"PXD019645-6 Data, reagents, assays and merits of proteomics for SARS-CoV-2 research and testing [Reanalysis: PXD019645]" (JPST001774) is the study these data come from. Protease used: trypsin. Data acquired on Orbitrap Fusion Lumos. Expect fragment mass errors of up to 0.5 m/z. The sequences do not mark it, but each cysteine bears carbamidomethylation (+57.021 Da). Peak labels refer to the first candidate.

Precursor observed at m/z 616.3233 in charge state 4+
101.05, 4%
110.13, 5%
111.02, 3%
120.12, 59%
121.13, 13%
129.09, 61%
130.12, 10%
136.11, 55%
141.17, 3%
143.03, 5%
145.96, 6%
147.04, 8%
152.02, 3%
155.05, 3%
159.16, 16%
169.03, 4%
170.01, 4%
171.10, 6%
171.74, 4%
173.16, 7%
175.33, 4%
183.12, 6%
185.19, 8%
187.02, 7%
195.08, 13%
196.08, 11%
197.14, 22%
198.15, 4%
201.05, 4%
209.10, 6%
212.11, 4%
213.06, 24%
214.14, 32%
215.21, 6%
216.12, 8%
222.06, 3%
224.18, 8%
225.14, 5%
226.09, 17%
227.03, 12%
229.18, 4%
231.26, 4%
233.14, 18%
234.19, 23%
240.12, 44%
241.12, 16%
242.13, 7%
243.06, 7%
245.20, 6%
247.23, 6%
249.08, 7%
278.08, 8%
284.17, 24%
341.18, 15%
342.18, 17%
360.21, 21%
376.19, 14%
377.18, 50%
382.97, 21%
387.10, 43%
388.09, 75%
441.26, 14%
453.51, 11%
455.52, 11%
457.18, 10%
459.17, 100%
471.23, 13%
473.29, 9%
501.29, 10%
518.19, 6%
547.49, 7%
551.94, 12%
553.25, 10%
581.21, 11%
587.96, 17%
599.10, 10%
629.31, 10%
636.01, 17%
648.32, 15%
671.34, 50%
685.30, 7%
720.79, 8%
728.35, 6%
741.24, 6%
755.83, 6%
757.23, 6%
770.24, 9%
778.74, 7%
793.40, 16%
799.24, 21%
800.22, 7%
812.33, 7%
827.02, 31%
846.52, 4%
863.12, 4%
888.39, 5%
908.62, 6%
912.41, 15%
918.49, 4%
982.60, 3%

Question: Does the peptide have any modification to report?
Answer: No, none to report.

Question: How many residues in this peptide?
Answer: Peptide length = 21 residues.

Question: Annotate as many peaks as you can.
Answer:
459.17	y4
388.09	b3-NH3
129.09	y1-H2O
136.11	Imm-Y
377.18	a3
671.34	y6
387.10	b3-H2O
214.14	a2
827.02	y15²⁺
799.24	y7
587.96	b10-H2O²⁺
636.01	y11²⁺
159.16	Imm-W
793.40	b6-NH3
912.41	y8
441.26	y4-H2O
629.31	b5-H2O
147.04	y1
720.79	y13²⁺
685.30	y12²⁺
800.22	y7 iso1
908.62	y16²⁺
101.05	a1

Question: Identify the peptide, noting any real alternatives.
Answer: QLYNKYPDAVATWLKPDPSQK - almost certain

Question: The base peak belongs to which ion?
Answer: m/z 459.17 corresponds to y4, i.e. the last 4 residues (PSQK), charge 1+.

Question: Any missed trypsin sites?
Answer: Uncut after K5; total 1.

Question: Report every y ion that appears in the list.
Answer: y1, y4, y6, y7, y8, y11, y12, y13, y15 and y16.